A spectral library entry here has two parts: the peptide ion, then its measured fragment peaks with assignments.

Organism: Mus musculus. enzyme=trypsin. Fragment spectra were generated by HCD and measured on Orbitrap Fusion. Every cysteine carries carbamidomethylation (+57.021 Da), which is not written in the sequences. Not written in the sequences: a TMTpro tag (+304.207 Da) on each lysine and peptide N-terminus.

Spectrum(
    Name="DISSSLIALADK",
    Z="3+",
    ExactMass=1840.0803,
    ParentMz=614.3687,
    x=[102.055, 120.081, 136.076, 155.082, 157.134, 173.496, 173.505, 185.130, 194.648, 215.103, 221.129, 230.170, 233.166, 233.180, 245.078, 249.124, 305.216, 310.683, 316.708, 336.187, 345.229, 356.147, 379.705, 388.289, 388.710, 418.300, 420.243, 445.254, 451.322, 476.394, 476.485, 476.521, 489.338, 511.300, 521.358, 522.359, 533.327, 552.370, 566.349, 572.375, 580.010, 590.386, 602.419, 620.359, 633.392, 637.387, 650.418, 665.457, 689.382, 689.454, 707.393, 750.472, 763.501, 776.413, 794.426, 804.481, 821.506, 889.498, 905.533, 907.508, 932.522, 933.525, 1080.593, 1848.374],
    rel_int=[11, 75, 10, 9, 7, 59, 29, 6, 7, 7, 14, 10, 5, 6, 19, 9, 14, 8, 20, 6, 5, 10, 19, 11, 14, 21, 9, 11, 92, 6, 7, 7, 20, 9, 7, 70, 15, 15, 38, 8, 5, 31, 5, 6, 20, 38, 23, 8, 9, 19, 5, 14, 8, 36, 29, 54, 10, 14, 8, 38, 7, 100, 30, 6],
    annotation=["", "", "", "", "", "", "", "", "", "", "", "", "", "", "", "", "cleaved tag", "y3-NH3++", "", "", "", "", "", "", "", "", "b1+", "", "y1+", "", "", "", "", "", "", "", "b2+", "", "y2+", "", "", "", "", "b3+", "", "y3+", "", "", "b4-H2O+", "", "b4+", "y4+", "", "b5-H2O+", "b5+", "y5-NH3+", "y5+", "b6-H2O+", "", "b6+", "", "", "", ""]
)
Estimated confidence: very high

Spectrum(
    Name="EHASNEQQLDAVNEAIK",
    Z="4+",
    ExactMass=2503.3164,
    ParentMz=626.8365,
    x=[102.055, 110.071, 120.081, 136.076, 173.500, 175.119, 214.106, 226.082, 233.128, 237.135, 244.092, 249.099, 266.126, 294.168, 307.138, 312.178, 319.153, 323.226, 335.649, 395.700, 420.243, 427.206, 438.208, 446.893, 450.317, 451.321, 470.573, 476.675, 541.766, 542.233, 549.285, 564.405, 592.315, 605.796, 613.271, 614.806, 623.325, 635.442, 669.835, 670.292, 671.348, 671.841, 678.331, 678.841, 705.355, 707.823, 714.359, 719.849, 728.854, 735.350, 750.385, 755.369, 764.373, 813.905, 817.360, 830.418, 844.417, 893.418, 980.423, 992.488, 1077.475, 1091.554, 1148.525, 1276.569],
    rel_int=[11, 28, 72, 5, 56, 22, 7, 6, 9, 6, 6, 6, 13, 5, 7, 92, 8, 19, 13, 6, 16, 12, 6, 7, 6, 67, 7, 6, 7, 14, 26, 29, 7, 14, 12, 34, 23, 10, 11, 61, 7, 7, 13, 55, 14, 6, 100, 14, 24, 11, 6, 6, 34, 9, 33, 10, 26, 17, 9, 25, 15, 32, 8, 5],
    annotation=["immonium E", "immonium H", "", "", "", "", "", "", "", "", "", "", "", "", "", "", "", "", "", "", "", "", "", "", "", "y1+", "", "", "b7-H2O++", "", "", "y2+", "", "b8-H2O++", "", "", "", "y3+", "", "", "", "", "", "", "", "", "", "b10-H2O++", "b10++", "", "", "b11-H2O++", "b11++", "b12++", "", "", "", "", "", "", "", "", "", ""]
)
Estimated confidence: very high

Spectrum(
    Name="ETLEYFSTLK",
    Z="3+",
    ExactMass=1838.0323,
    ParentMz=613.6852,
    x=[101.071, 102.055, 104.053, 120.081, 136.076, 157.097, 167.082, 173.501, 175.119, 185.092, 187.144, 230.171, 233.181, 242.150, 280.166, 282.109, 305.216, 388.290, 391.195, 418.300, 420.243, 434.259, 451.321, 476.648, 520.237, 533.328, 535.307, 553.331, 564.406, 581.327, 633.322, 637.384, 648.391, 662.369, 665.453, 677.490, 694.411, 704.358, 716.464, 733.408, 749.438, 752.486, 761.440, 764.521, 777.433, 791.391, 808.455, 810.523, 819.455, 861.574, 864.447, 874.523, 902.425, 912.500, 919.449, 921.537, 940.496, 979.476, 1066.674, 1067.677, 1070.687, 1071.692, 1072.694, 1145.543],
    rel_int=[4, 7, 6, 56, 60, 4, 10, 36, 12, 7, 7, 12, 5, 4, 4, 5, 11, 5, 7, 13, 9, 33, 100, 4, 7, 6, 12, 5, 63, 42, 10, 9, 18, 22, 8, 6, 19, 10, 8, 29, 6, 11, 13, 6, 77, 31, 28, 8, 5, 4, 10, 11, 6, 7, 13, 4, 30, 26, 5, 6, 5, 6, 7, 6],
    annotation=["", "immonium E", "", "immonium F", "immonium Y", "", "", "", "", "", "", "", "", "", "", "", "cleaved tag", "", "", "", "", "b1+", "y1+", "", "", "", "b2+", "", "y2+", "", "", "", "b3+", "", "y3+", "", "", "", "", "", "a4+", "y4+", "", "", "b4+", "", "", "", "", "", "", "", "", "a5+", "", "", "b5+", "", "", "", "", "", "", ""]
)
Estimated confidence: very high

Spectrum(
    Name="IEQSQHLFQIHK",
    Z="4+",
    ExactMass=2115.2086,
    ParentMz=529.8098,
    x=[101.071, 102.055, 110.072, 120.081, 136.076, 149.540, 149.549, 149.557, 149.567, 149.576, 149.584, 173.499, 175.119, 223.156, 230.171, 232.178, 251.151, 274.691, 294.694, 305.215, 388.290, 413.252, 418.301, 433.274, 434.260, 440.286, 451.322, 485.638, 488.800, 489.835, 500.282, 514.280, 514.826, 522.356, 534.268, 542.802, 546.359, 547.345, 548.375, 554.357, 562.355, 570.822, 577.328, 580.366, 582.371, 588.381, 602.883, 613.874, 644.358, 645.429, 652.873, 659.425, 663.849, 675.402, 688.435, 701.466, 708.384, 718.354, 762.432, 830.472, 890.493, 892.465, 893.455, 1162.731],
    rel_int=[11, 15, 100, 7, 16, 9, 17, 21, 37, 17, 14, 11, 9, 17, 14, 7, 8, 13, 17, 20, 10, 7, 20, 9, 8, 8, 89, 6, 6, 19, 9, 19, 6, 7, 7, 7, 6, 19, 97, 68, 7, 16, 9, 12, 6, 26, 17, 12, 11, 30, 6, 80, 8, 15, 6, 6, 6, 6, 7, 9, 17, 9, 6, 7],
    annotation=["immonium Q", "immonium E", "immonium H", "immonium F", "", "", "", "", "", "", "", "", "", "", "", "", "", "", "y2++", "cleaved tag", "", "", "b1+", "", "", "", "y1+", "", "y5++", "", "", "b6++", "", "", "", "", "", "b2+", "", "", "", "b7++", "", "", "", "y2+", "", "y7++", "b8++", "", "", "", "", "b3+", "", "y3+", "b9++", "", "b4+", "", "b5+", "", "", ""]
)
Estimated confidence: very high